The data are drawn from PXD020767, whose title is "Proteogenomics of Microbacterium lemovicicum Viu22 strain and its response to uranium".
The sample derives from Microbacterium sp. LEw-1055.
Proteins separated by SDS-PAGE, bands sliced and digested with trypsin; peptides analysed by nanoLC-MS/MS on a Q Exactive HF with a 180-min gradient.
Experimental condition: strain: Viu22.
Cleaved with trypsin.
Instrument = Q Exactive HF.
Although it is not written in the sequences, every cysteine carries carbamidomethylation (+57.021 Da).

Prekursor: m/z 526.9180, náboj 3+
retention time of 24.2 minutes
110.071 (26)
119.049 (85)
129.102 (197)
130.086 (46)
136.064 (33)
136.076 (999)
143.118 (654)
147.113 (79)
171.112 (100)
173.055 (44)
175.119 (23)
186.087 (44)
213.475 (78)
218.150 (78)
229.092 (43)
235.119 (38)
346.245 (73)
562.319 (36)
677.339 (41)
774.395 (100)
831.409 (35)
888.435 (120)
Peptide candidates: {"GLYGDGQGGPDTDKAK": "99%"}
Modified residues: none
Theoretical neutral mass: 1577.7322 Da
Error: +0.0 ppm
Intensity explained: 89%
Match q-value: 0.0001
Measured neutral mass: 1577.732 Da
Residues whose order the peaks leave open: G1-L2, Y3-Q7, T12-D13
Peak annotations: 147.113 = y1; 218.150 = y2; 346.245 = y3; 562.319 = y5; 677.339 = y6; 774.395 = y7; 831.409 = y8; 888.435 = y9; 171.112 = b2; 129.102 = y1-H2O; 130.086 = y1-NH3; 143.118 = a2; 173.055 = GD internal; 186.087 = GQ internal; 136.076 = immonium Y